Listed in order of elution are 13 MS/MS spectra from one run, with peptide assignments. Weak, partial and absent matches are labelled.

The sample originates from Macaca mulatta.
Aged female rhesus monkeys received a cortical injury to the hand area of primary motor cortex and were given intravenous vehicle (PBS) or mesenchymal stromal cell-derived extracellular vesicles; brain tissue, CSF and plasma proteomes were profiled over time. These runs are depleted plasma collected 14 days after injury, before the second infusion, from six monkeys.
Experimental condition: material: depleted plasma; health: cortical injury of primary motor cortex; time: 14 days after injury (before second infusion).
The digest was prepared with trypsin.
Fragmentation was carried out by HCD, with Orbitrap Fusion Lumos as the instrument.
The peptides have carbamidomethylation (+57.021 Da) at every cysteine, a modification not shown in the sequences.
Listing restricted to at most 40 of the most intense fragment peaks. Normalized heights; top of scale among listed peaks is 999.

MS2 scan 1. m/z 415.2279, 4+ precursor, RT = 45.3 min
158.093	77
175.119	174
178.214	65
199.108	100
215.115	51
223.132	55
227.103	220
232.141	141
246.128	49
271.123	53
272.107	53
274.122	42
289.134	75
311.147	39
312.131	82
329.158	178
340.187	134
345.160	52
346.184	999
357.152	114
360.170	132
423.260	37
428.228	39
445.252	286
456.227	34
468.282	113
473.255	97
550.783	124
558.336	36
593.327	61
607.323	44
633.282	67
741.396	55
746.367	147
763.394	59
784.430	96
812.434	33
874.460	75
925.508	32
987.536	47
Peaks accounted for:
y1+: 175.119
y2+: 232.141
y3+: 346.184
y4+: 445.252
y4++: 223.132
y5+: 558.336
y7+: 784.430
y10++: 593.327
b2+: 289.134
b3+: 360.170
b4+: 473.255
b5+: 633.282
b6+: 746.367
b7+: 874.460
b9++: 550.783
b10++: 607.323
y1-NH3+: 158.093
y2-NH3+: 215.115
y3-NH3+: 329.158
y4-NH3+: 428.228
b2-H2O+: 271.123
b2-NH3+: 272.107
b4-NH3+: 456.227
int PE-CO: 199.108
int PE: 227.103
int LC-CO: 246.128
int LC: 274.122
int PEL: 340.187
int ALC: 345.160
int LKPE: 468.282
Candidate peptides:
  CKALCLKPELVNGR	low
  CKALCLKPEIVNGR	low
The sequence fits with Ile and with Leu.

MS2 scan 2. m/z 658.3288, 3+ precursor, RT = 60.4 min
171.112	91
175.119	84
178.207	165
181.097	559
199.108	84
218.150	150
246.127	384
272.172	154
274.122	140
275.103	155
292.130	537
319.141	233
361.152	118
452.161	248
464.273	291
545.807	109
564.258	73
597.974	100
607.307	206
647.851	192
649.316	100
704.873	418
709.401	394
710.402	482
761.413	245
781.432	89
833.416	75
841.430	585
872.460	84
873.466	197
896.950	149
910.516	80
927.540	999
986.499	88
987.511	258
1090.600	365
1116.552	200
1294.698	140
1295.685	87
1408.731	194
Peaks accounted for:
y2+: 218.150
y9+: 927.540
y9++: 464.273
y10+: 1090.600
y10++: 545.807
y12+: 1294.698
y12++: 647.851
y13+: 1408.731
y13++: 704.873
y14++: 761.413
y15++: 841.430
b2+: 292.130
b3+: 452.161
y9-NH3+: 910.516
y16-NH3++: 896.950
b2-H2O+: 274.122
b2-NH3+: 275.103
int NGF: 319.141
Candidate peptides:
  YQCINGFYPATRGNIAK	fairly high
Calculated monoisotopic mass: 1971.9625 Da | Stretches of unproven order: Y1-Q2, G6-F7, P9-I15, A16-K17

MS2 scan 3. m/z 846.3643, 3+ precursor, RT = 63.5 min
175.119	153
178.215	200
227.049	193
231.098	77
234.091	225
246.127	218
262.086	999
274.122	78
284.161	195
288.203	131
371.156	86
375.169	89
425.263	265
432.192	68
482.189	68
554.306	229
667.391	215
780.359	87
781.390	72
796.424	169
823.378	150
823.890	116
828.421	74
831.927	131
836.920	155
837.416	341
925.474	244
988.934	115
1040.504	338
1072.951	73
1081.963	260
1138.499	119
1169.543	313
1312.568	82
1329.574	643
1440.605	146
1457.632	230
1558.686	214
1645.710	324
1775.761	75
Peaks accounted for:
y1+: 175.119
y2+: 288.203
y3+: 425.263
y4+: 554.306
y5+: 667.391
y6+: 796.424
y7+: 925.474
y8+: 1040.504
y9+: 1169.543
y10+: 1329.574
y11+: 1457.632
y12+: 1558.686
y13+: 1645.710
y16++: 988.934
y18++: 1081.963
y19++: 1138.499
b2+: 262.086
b3+: 375.169
b4+: 432.192
y11-NH3+: 1440.605
y18-H2O++: 1072.951
a2+: 234.091
int ET: 231.098
int CI-CO: 246.127
int CI: 274.122
Candidate peptides:
  TCIGETTESTQCEDEELEHLR	high
Calculated monoisotopic mass: 2536.0694 Da | Stretches of unproven order: T1-C2, T6-E8

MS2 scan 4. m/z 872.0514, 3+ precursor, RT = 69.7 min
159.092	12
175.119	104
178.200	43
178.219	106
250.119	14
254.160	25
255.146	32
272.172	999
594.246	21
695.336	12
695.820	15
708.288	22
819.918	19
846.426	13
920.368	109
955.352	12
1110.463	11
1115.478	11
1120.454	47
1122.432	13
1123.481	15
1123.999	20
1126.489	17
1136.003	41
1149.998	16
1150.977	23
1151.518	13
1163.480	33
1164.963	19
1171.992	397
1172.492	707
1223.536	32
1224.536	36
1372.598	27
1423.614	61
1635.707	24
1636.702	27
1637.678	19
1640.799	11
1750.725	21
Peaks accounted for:
y1+: 175.119
y2+: 272.172
b4+: 594.246
b5+: 708.288
b7+: 920.368
b9+: 1120.454
b18++: 1171.992
y2-H2O+: 254.160
y2-NH3+: 255.146
b11-NH3+: 1372.598
b18-NH3++: 1163.480
a2+: 250.119
immonium W: 159.092
b18++ M+1: 1172.492
Candidate peptides:
  NYCRNPDAEIRPWCYTMDPR	fairly high
Calculated monoisotopic mass: 2613.1311 Da | Stretches of unproven order: N1-R4, P6-D7, A8-E9, I10-D18

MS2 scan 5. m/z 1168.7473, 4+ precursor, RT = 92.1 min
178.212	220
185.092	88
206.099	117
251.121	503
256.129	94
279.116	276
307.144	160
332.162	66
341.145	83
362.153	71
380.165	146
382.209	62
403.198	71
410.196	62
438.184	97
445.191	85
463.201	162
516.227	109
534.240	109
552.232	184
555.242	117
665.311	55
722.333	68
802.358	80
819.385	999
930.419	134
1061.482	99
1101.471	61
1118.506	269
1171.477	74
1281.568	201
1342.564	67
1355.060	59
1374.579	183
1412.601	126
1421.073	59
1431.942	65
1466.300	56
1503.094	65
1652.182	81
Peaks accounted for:
y2+: 307.144
y3+: 438.184
y4+: 552.232
y5+: 665.311
y6+: 722.333
y7+: 819.385
y7++: 410.196
y9+: 1061.482
y10+: 1118.506
y11+: 1281.568
y12+: 1412.601
b2+: 279.116
b3+: 380.165
y7-NH3+: 802.358
y8-NH3+: 930.419
b3-H2O+: 362.153
b4-H2O+: 463.201
b5-H2O+: 534.240
a2+: 251.121
int PDQ: 341.145
int PGLN: 382.209
int PDQVD: 555.242
Candidate peptides:
  MFTTAPDQVDKEDEDFQESNKMHSMNGFMYGNQPGLNMCK	fairly high
Calculated monoisotopic mass: 4670.9579 Da | Stretches of unproven order: M1-F2, T4-F28, N32-Q33, C39-K40

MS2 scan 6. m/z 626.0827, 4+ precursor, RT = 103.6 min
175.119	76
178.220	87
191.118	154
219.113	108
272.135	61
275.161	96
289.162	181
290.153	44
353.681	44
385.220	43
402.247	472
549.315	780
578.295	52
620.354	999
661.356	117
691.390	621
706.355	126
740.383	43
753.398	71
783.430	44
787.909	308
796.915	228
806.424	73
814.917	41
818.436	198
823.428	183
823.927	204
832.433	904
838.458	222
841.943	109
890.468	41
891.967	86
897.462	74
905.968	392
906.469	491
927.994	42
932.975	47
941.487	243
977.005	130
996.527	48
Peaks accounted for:
y1+: 175.119
y2+: 289.162
y3+: 402.247
y4+: 549.315
y4++: 275.161
y5+: 620.354
y6+: 691.390
y7+: 838.458
y9+: 996.527
y14++: 806.424
y15++: 841.943
b5+: 578.295
b6+: 706.355
b6++: 353.681
b8+: 890.468
b11++: 661.356
b13++: 753.398
b14++: 796.915
b15++: 832.433
b16++: 905.968
b17++: 941.487
b18++: 977.005
y2-NH3+: 272.135
y3-NH3+: 385.220
b14-H2O++: 787.909
b15-H2O++: 823.428
b15-NH3++: 823.927
b16-NH3++: 897.462
b17-NH3++: 932.975
int AF-CO: 191.118
int AF: 219.113
int AFA: 290.153
b16++ M+1: 906.469
Candidate peptides:
  KGYTQQLAFRQPSSAFAAFLNR	high
Calculated monoisotopic mass: 2500.2975 Da | Stretches of unproven order: K1-Q5, F9-Q11, P12-S13

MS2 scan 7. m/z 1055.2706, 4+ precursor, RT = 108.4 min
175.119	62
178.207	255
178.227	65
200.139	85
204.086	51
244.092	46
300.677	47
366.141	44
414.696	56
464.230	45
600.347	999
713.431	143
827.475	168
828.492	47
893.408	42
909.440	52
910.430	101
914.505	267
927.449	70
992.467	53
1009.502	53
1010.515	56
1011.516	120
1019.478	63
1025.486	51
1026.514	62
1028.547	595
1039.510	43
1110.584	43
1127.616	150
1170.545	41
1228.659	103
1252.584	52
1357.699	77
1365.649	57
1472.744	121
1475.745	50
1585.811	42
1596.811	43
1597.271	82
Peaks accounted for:
y1+: 175.119
y5+: 600.347
y5++: 300.677
y6+: 713.431
y7+: 827.475
y8+: 914.505
y9+: 1028.547
y10+: 1127.616
y11+: 1228.659
y12+: 1357.699
y13+: 1472.744
y14+: 1585.811
b7++: 414.696
b8+: 927.449
b8++: 464.230
b9+: 1026.514
y9-NH3+: 1011.516
y10-NH3+: 1110.584
b8-H2O+: 909.440
b8-NH3+: 910.430
b9-NH3+: 1009.502
b11-NH3+: 1252.584
b20-NH3++: 1170.545
a2+: 200.139
int NE: 244.092
Candidate peptides:
  QVKDNENVVNEYSSDLEKHQLYIDETVNSNIPTNLR	fairly high
Calculated monoisotopic mass: 4217.0513 Da | Stretches of unproven order: Q1-N7, N10-Y22, P32-L35

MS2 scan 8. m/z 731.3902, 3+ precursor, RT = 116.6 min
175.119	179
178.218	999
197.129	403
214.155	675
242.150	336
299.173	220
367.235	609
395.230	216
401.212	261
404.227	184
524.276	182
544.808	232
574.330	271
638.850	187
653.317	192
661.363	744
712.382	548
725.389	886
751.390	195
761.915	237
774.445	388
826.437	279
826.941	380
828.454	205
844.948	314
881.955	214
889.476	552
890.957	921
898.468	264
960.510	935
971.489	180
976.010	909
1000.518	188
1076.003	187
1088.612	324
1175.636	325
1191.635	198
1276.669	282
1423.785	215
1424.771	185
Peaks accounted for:
y1+: 175.119
y4+: 404.227
y6+: 574.330
y7+: 661.363
y8+: 774.445
y9+: 889.476
y10+: 960.510
y11+: 1088.612
y11++: 544.808
y12+: 1175.636
y13++: 638.850
y14++: 712.382
y15++: 761.915
y16++: 826.437
y17++: 890.957
y19++: 976.010
b2+: 242.150
b3+: 299.173
y17-H2O++: 881.955
b4-NH3+: 395.230
b5-NH3+: 524.276
b6-NH3+: 653.317
b7-H2O+: 751.390
b8-H2O+: 898.468
a2+: 214.155
p-H2O+++: 725.389
y16++ M+1: 826.941
Candidate peptides:
  QLGIEEVFTSKADLSGITGAR	high
Calculated monoisotopic mass: 2191.1485 Da | Stretches of unproven order: Q1-L2, G16-I17, T18-A20

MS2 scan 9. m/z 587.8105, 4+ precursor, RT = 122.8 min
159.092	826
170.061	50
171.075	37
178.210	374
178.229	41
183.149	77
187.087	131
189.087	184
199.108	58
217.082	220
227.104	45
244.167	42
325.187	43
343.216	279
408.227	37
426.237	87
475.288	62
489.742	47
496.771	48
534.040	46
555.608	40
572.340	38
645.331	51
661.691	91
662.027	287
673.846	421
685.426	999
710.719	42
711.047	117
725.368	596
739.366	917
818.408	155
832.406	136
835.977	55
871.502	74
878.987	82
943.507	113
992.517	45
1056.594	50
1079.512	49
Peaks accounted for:
y4+: 475.288
y6+: 685.426
y6++: 343.216
y7+: 871.502
b8++: 489.742
b11++: 645.331
b12++: 673.846
b13++: 739.366
b14++: 832.406
int PIN: 325.187
int PINT: 426.237
immonium W: 159.092
Candidate peptides:
  GGMRRFICPLTGMWPINTLK	fairly high
Calculated monoisotopic mass: 2347.2116 Da | Stretches of unproven order: G1-C8, P9-T11, P15-I16, N17-K20

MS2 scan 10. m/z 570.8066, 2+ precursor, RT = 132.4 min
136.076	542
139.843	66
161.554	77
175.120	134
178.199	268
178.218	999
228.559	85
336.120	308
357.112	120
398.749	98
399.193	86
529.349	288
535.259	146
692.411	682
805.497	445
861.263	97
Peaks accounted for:
y1+: 175.120
y5+: 692.411
y6+: 805.497
b3+: 336.120
immonium Y: 136.076
Candidate peptides:
  GDYLKELFR	fairly high
Calculated monoisotopic mass: 1139.5975 Da | Stretches of unproven order: G1-Y3, K5-F8

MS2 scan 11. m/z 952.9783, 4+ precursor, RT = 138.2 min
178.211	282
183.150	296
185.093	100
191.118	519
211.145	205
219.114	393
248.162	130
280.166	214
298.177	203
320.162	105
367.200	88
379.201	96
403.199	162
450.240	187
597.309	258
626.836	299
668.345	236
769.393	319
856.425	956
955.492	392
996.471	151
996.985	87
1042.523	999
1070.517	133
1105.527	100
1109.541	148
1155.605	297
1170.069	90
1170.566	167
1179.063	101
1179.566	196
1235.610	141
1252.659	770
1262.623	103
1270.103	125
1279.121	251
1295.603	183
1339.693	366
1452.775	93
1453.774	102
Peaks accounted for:
y2+: 248.162
y3+: 379.201
y4+: 450.240
y5+: 597.309
y6+: 668.345
y7+: 769.393
y8+: 856.425
y9+: 955.492
y10+: 1042.523
y11+: 1155.605
y12+: 1252.659
y12++: 626.836
y13+: 1339.693
y14+: 1452.775
b2+: 219.114
b3+: 320.162
b8+: 996.471
b9+: 1109.541
b11+: 1295.603
b19++: 1105.527
b20++: 1179.063
b21++: 1235.610
b22++: 1279.121
b4-H2O+: 403.199
b20-H2O++: 1170.069
b20-NH3++: 1170.566
b22-H2O++: 1270.103
a2+: 191.118
int PL-CO: 183.150
int SP: 185.093
int PL: 211.145
int LSP-H2O: 280.166
int LSP: 298.177
b20++ M+1: 1179.566
y14+ M+1: 1453.774
Candidate peptides:
  FATTFYQHLADSKNDKDNIFLSPLSVSTAFAMTK	high
Calculated monoisotopic mass: 3807.8818 Da | Stretches of unproven order: F1-A2, T4-H8, A10-D11, S12-I19, T33-K34

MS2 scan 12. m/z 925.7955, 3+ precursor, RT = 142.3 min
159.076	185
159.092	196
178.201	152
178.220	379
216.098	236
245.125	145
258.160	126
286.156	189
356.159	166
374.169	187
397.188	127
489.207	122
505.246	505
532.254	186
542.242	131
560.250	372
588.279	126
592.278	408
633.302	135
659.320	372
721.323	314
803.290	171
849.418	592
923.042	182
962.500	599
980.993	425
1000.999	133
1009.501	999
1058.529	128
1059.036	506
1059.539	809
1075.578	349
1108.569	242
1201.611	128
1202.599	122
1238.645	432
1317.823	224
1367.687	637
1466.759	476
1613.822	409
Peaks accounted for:
y4+: 505.246
y5+: 592.278
y6+: 721.323
y7+: 849.418
y8+: 962.500
y9+: 1075.578
y10+: 1238.645
y11+: 1367.687
y12+: 1466.759
y13+: 1613.822
y16++: 980.993
y17++: 1009.501
y18++: 1059.036
y19++: 1108.569
y20++: 1201.611
b2+: 159.076
b4+: 374.169
b5+: 560.250
b6+: 659.320
y17-NH3++: 1000.999
b4-H2O+: 356.159
b5-H2O+: 542.242
a5+: 532.254
int SQ: 216.098
int WV-CO: 258.160
int WV: 286.156
int SSQW: 489.207
immonium W: 159.092
y18++ M+1: 1059.539
Candidate peptides:
  ASSQWVVGPSYFVEYLIKESPCTK	high
Calculated monoisotopic mass: 2774.3626 Da | Stretches of unproven order: A1-S2, S3-Q4, P9-Y11, P21-K24

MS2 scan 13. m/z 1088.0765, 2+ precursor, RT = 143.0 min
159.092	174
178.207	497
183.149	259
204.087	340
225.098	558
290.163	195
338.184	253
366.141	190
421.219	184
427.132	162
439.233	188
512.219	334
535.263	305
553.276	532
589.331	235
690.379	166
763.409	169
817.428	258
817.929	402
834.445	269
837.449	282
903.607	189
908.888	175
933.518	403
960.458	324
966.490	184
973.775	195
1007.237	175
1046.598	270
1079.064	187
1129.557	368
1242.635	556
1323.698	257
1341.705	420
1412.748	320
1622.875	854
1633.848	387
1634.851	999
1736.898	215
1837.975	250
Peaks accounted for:
y5+: 589.331
y6+: 690.379
y7+: 837.449
y8+: 966.490
y9+: 1129.557
y10+: 1242.635
y11+: 1341.705
y12+: 1412.748
y14+: 1622.875
y15+: 1736.898
y16+: 1837.975
b2+: 225.098
b3+: 338.184
b4+: 439.233
b5+: 553.276
b7+: 763.409
b8+: 834.445
b9+: 933.518
b10+: 1046.598
y11-H2O+: 1323.698
b4-H2O+: 421.219
b5-H2O+: 535.263
b8-NH3+: 817.428
p-H2O++: 1079.064
Candidate peptides:
  HSITNPLAVLYEFTSQNIK	high
Calculated monoisotopic mass: 2174.1372 Da | Stretches of unproven order: H1-S2, P6-L7, S15-K19